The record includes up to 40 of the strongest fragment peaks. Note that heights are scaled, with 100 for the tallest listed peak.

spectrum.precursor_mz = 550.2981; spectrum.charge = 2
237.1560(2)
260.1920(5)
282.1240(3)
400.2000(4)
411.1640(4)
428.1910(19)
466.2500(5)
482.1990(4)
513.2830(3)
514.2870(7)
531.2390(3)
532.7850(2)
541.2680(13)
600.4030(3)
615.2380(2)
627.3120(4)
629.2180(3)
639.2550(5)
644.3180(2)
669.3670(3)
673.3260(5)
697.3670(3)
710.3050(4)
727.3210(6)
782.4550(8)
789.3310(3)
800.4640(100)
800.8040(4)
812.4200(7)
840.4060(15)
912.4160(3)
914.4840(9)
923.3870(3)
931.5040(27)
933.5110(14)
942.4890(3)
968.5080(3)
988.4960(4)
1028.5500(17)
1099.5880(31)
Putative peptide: APMPCNLIKL
Confidence in the match: near certain
Lower-ranked matches: n/a
Monoisotopic mass: 1098.5930 Da; Matched intensity: 74%; Bonds covered: 7 of 9; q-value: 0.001; From protein: Long-chain-fatty-acid--CoA ligase 1 (ACSL1, P33121); Residues: 482-491; Taxon: Homo sapiens; Order not shown by the fragments: P4-C5, N6-L7
Assigned peaks: 260.1920 y2; 282.1240 b3-H2O; 428.1910 internal-PCNL; 466.2500 y8^2+; 541.2680 internal-PCNLI; 600.4030 y5; 669.3670 internal-PCNLIK; 710.3050 b7-NH3; 727.3210 b7; 800.4640 y7; 812.4200 a8; 840.4060 b8; 914.4840 y8-NH3; 931.5040 y8; 968.5080 b9; 1028.5500 y9; 1099.5880 prec

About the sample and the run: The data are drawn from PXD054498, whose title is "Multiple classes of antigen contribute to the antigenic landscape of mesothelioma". The material is from Homo sapiens. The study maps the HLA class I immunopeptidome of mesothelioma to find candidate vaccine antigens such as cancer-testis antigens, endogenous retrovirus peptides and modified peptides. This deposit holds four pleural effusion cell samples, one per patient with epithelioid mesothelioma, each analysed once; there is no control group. The sample: material: pleural effusion cells; clinical group: epithelioid malignant pleural mesothelioma; extract: HLA class I peptides (W6/32 immunoprecipitation). The peptides were measured without protease digestion. MS/MS acquired on Bruker Daltonics timsTOF series.